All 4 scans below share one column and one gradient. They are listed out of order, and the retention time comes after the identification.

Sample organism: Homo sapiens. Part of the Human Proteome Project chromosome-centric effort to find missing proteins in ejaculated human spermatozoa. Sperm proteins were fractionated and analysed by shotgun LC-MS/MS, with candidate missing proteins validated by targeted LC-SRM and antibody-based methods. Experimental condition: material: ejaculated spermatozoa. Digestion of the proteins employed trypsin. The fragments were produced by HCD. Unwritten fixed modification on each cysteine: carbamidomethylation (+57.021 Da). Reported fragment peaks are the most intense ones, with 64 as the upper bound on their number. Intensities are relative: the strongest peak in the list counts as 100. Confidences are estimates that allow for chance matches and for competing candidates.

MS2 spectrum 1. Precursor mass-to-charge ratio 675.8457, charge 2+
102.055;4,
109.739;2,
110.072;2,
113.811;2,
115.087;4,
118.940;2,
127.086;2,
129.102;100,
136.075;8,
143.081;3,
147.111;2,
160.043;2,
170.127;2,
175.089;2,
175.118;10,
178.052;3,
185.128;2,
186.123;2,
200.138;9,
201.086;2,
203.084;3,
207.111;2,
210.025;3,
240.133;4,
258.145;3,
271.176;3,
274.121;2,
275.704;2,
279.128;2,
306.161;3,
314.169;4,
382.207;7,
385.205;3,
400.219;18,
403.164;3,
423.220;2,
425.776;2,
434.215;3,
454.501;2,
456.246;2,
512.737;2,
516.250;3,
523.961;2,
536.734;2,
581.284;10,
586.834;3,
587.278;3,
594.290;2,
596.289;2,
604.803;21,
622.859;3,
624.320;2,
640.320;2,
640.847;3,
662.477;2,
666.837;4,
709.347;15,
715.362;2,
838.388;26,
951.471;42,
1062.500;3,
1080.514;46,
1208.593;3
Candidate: AAKELEQFQMR (99%)
Assignments:
- 1080.514: y8
- 951.471: y7
- 838.388: y6
- 604.803: y9^2
- 400.219: b4
- 709.347: y5
- 581.284: y4
- 175.118: y1
- 200.138: AK internal
- 382.207: b4-18
- 240.133: KE-18 internal
- 115.087: a2
- 666.837: precursor-18^2
- 102.055: imm E
- 1062.500: y8-18
- 258.145: KE internal
- 143.081: b2
- 271.176: b3
- 306.161: y2
- 1208.593: y9
- 434.215: y3
- 640.320: y10^2
- 596.289: y9-17^2
Recorded at 19.6 min

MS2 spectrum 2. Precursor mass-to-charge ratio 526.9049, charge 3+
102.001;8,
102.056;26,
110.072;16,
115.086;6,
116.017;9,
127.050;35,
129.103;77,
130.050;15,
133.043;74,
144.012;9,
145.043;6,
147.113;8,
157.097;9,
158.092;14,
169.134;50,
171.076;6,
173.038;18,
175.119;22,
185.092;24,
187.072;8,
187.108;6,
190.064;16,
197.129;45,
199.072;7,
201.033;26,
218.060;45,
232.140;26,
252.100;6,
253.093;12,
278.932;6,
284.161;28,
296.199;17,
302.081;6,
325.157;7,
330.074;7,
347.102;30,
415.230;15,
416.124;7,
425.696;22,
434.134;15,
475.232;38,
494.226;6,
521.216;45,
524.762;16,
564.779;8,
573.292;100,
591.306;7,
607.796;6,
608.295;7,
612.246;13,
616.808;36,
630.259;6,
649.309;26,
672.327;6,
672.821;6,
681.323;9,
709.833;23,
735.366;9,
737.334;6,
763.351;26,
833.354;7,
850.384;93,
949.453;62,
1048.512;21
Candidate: CGESPVVSNKCEGR (99%)
Assignments:
- 573.292: y10^2
- 850.384: y7
- 133.043: a1
- 949.453: y8
- 169.134: PV-28 internal
- 197.129: PV internal
- 521.216: y4
- 218.060: b2
- 475.232: y8^2
- 616.808: y11^2
- 347.102: b3
- 284.161: SPV internal
- 102.056: imm E
- 649.309: y5
- 232.140: y2
- 763.351: y6
- 185.092: SP internal
- 709.833: y13^2
- 175.119: y1
- 425.696: y7^2
- 1048.512: y9
- 296.199: PVV internal
- 190.064: a2
- 524.762: y9^2
- 434.134: b4
- 158.092: y1-17
- 612.246: b6-18
- 157.097: SP-28 internal
- 681.323: y12^2
- 187.072: GE internal
- 564.779: y10-17^2
- 416.124: b4-18
- 833.354: y7-17
- 325.157: y5^2
- 608.295: y11-17^2
- 630.259: b6
- 607.796: y11-18^2
- 672.821: y12-17^2
- 187.108: VS internal
- 672.327: y12-18^2
Recorded at 6.8 min

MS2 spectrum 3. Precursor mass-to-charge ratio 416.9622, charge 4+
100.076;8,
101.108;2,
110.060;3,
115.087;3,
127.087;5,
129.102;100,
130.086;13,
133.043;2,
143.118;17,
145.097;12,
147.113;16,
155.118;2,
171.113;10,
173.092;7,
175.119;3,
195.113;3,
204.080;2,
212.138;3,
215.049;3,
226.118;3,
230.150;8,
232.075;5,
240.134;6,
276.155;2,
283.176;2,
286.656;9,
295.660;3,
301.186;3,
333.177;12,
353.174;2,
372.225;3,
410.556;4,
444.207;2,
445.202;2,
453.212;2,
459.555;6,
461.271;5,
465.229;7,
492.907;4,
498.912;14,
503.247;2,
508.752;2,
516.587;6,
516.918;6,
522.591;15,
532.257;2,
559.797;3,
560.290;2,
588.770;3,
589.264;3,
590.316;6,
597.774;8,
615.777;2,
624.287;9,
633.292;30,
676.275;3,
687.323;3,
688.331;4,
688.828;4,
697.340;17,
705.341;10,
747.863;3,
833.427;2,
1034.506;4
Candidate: VATKACSNKDEKGEK (99%)
Assignments:
- 129.102: y1-18
- 633.292: y11^2
- 143.118: a2
- 697.340: y12^2
- 147.113: y1
- 522.591: y14^3
- 498.912: y13^3
- 130.086: y1-17
- 333.177: y3
- 145.097: AT-28 internal
- 705.341: y6
- 171.113: b2
- 286.656: y5-18^2
- 624.287: y11-18^2
- 597.774: y10^2
- 230.150: TK internal
- 173.092: AT internal
- 465.229: y12^3
- 590.316: y5
- 461.271: y4
- 232.075: AC internal
- 688.828: y12-17^2
- 688.331: y12-18^2
- 1034.506: y9
- 212.138: TK-18 internal
- 747.863: y13^2
- 589.264: y10-17^2
- 301.186: ATK internal
- 372.225: ATKA internal
- 588.770: y10-18^2
- 295.660: y5^2
- 353.174: y6^2
- 101.108: imm K
- 445.202: SNKD internal
- 444.207: EKGE internal
- 133.043: imm C(cam)
- 204.080: AC-28 internal
- 276.155: y2
- 283.176: ATK-18 internal
- 508.752: y9-18^2
Recorded at 6.4 min

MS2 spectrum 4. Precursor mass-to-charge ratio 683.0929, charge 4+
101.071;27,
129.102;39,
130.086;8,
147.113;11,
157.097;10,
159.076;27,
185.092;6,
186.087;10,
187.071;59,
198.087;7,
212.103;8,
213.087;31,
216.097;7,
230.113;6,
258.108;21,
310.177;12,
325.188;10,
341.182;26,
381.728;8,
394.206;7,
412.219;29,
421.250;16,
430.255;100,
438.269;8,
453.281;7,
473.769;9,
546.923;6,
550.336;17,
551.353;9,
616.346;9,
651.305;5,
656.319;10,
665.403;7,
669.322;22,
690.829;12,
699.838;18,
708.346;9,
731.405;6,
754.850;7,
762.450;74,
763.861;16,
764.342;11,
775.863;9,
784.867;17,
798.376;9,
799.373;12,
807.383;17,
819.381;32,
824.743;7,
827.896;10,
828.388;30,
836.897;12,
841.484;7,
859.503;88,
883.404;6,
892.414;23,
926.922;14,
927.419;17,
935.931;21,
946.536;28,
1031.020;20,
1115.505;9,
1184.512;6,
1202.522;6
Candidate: N[+0.9840]AAPDKAPGSGDRVSGSSQSPPNLKYK (99%)
Assignments:
- 430.255: y7^2
- 859.503: y7
- 762.450: y6
- 187.071: b2
- 129.102: y1-18
- 819.381: b18-18^2
- 213.087: PD internal
- 828.388: b18^2
- 412.219: APDK internal
- 946.536: y8
- 101.071: imm Q
- 159.076: a2
- 341.182: PDK internal
- 892.414: b19^2
- 669.322: b7
- 258.108: b3
- 935.931: b20^2
- 1031.020: y20^2
- 927.419: b20-17^2
- 784.867: b17^2
- 550.336: PPNLK internal
- 807.383: b25^3
- 421.250: y3-17
- 926.922: b20-18^2
- 310.177: y2
- 147.113: y1
- 157.097: SP-28 internal
- 325.188: PNL internal
- 616.346: PNLKY internal
- 551.353: y4
- 775.863: b17-18^2
- 473.769: y8^2
- 381.728: y6^2
- 130.086: y1-17
- 438.269: y3
- 212.103: PN internal
- 665.403: y5
- 198.087: SQ-18 internal
- 453.281: PNLK internal
- 824.743: y24^3
- 216.097: SQ internal
- 883.404: b19-18^2
- 185.092: SP internal
- 230.113: a3
- 651.305: b7-18
Recorded at 14.7 min